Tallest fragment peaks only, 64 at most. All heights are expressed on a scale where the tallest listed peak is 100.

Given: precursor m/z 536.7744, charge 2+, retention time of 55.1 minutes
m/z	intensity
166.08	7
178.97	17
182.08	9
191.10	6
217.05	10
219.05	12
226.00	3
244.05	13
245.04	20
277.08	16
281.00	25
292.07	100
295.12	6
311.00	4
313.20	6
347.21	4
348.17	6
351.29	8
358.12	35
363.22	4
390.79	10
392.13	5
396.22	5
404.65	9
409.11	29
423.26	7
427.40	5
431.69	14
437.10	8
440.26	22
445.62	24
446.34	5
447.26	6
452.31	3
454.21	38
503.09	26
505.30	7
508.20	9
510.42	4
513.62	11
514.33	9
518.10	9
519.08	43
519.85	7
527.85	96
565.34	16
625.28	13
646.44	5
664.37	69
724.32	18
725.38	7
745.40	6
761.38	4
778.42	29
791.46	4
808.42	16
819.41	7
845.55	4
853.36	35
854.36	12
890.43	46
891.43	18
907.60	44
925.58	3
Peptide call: VTHNLVNEF [0.99]
Elemental formula: C48H73N13O15 | Calculated mass: 1071.5349 Da | Intensity explained: 41% | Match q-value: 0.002 | From protein: Transcriptional regulatory protein DegU (degU, P13800) | Position in protein: 131-139 | Species: Bacillus subtilis | Measured neutral mass: 1071.534 Da | Peptide ends: one end was not made by the enzyme
Ion assignments: 166.08 is y1; 295.12 is y2; 409.11 is y3; 508.20 is y4; 452.31 is b4; 565.34 is b5; 664.37 is b6; 778.42 is b7; 907.60 is b8; 454.21 is b8^2; 277.08 is y2-H2O; 392.13 is y3-NH3; 646.44 is b6-H2O; 761.38 is b7-NH3; 890.43 is b8-NH3; 527.85 is prec-H2O^2; 891.43 is b8-NH3 M+1

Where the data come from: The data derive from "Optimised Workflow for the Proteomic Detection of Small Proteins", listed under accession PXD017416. The origin of the sample is Bacillus subtilis subsp. subtilis str. 168. The sample: strain: 168 trp+; material: cells; extract: trypsin digest; method: LTQ Orbitrap Elite, CID. enzyme=trypsin. These are CID spectra. MS2 resolution: low (0.5 m/z tolerance).